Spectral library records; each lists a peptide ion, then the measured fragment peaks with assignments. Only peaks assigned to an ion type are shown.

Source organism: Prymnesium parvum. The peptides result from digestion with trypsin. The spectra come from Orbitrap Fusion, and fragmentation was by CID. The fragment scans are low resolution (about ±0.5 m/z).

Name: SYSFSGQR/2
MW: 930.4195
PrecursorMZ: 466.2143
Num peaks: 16
136.1 3 immonium Y
175.2 7 y1
223.1 69 a2
251.1 57 b2
303.2 3 y2
320.2 5 b3-H2O
338.2 11 b3
360.2 11 y3
361.2 3 y3+i
447.2 19 y4
457.2 77 precursor-H2O^2
572.2 3 b5
594.4 14 y5
595.4 7 y5+i
681.4 100 y6
682.4 43 y6+i
Chance of being right: 99%